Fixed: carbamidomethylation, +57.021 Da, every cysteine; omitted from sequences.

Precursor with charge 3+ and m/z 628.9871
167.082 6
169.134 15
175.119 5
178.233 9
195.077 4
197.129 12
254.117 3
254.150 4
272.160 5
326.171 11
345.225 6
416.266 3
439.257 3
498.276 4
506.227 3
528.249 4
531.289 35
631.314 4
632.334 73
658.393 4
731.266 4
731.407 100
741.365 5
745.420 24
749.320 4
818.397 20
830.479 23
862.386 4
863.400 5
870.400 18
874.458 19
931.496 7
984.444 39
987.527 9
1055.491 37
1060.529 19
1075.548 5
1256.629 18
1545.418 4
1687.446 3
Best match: MPVGIAGDENAVVTGELGR
Assignment confidence: 99%
PTMs: none | Chemical formula: C79H133N23O28S | Calculated monoisotopic mass: 1883.9411 Da | Explained intensity: 65% | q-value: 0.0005 | Neutral mass: 1883.939 Da
Ions assigned:
167.082 6 ?
169.134 15 internal PV-CO
175.119 5 y1
178.233 9 ?
195.077 4 ?
197.129 12 internal PV
254.117 3 ?
254.150 4 internal PVG
272.160 5 ?
326.171 11 ?
345.225 6 y3
416.266 3 ?
439.257 3 ?
498.276 4 b5
506.227 3 ?
528.249 4 ?
531.289 35 y5
631.314 4 ?
632.334 73 y6
658.393 4 ?
731.266 4 ?
731.407 100 y7
741.365 5 b8
745.420 24 ?
749.320 4 ?
818.397 20 ?
830.479 23 y8
862.386 4 ?
863.400 5 ?
870.400 18 b9
874.458 19 ?
931.496 7 ?
984.444 39 b10
987.527 9 ?
1055.491 37 b11
1060.529 19 ?
1075.548 5 ?
1256.629 18 ?
1545.418 4 ?
1687.446 3 ?

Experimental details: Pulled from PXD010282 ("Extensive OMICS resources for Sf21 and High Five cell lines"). The study's record names Spodoptera frugiperda and Trichoplusia ni. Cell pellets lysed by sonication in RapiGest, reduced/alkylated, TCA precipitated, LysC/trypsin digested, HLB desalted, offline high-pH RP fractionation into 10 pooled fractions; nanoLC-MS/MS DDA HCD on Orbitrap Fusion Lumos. Conditions of this sample: strain: High Five; material: cells; extract: tryptic peptides, high pH reversed-phase prefractionated; method: MaxQuant Andromeda peak list, HCD FTMS. Peptides were generated by digestion with trypsin. Charge deconvolution was applied to those fragments whose charge was readable.